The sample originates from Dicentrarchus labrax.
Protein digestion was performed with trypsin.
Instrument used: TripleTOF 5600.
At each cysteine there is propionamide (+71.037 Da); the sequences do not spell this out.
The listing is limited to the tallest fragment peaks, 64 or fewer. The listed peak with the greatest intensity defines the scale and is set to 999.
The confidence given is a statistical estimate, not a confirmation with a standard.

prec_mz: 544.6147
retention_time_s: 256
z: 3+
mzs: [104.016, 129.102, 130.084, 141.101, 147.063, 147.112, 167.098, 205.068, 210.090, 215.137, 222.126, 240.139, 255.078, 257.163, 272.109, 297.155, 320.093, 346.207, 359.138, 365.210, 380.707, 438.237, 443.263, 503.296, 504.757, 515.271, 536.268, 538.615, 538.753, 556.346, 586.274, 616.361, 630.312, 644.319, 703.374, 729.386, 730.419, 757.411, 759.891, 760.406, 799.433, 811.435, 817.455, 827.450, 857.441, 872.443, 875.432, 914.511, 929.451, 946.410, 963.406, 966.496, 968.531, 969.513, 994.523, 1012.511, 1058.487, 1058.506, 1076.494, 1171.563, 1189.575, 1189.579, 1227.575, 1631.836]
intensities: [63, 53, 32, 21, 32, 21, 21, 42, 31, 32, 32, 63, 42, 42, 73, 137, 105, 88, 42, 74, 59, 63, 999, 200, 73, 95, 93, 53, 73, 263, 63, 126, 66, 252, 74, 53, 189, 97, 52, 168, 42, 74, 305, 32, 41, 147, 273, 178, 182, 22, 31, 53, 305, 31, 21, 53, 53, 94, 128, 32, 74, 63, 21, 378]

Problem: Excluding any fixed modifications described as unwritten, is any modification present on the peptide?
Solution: Yes, the peptide has oxidation on M10.

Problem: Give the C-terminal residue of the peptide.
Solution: K, lysine.

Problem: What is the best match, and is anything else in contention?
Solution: {"LEKGESIDGM[Oxidation]IPAQK": "near certain"}

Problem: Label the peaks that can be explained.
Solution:
y1 147.112
y3 346.207
y4 443.263
y5 556.346
y6 703.374
y7 760.406
y7²⁺ 380.707
y8 875.432
y14²⁺ 759.891
b6 644.319
b7 757.411
b8 872.443
b9 929.451
b10 1076.494
b10²⁺ 538.753
b11 1189.575
y1-H2O 129.102
y1-NH3 130.084
y2-H2O 257.163
y8-CH4SO 811.435
y10-NH3 1058.506
b10-H2O 1058.487
b11-H2O 1171.563
a2 215.137
precursor-H2O³⁺ 538.615
precursor 1631.836
int PAQ 297.155
int DGM[Oxidation] 320.093

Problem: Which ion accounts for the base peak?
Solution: m/z 443.263 = y4; the last 4 residues (PAQK), charge 1+.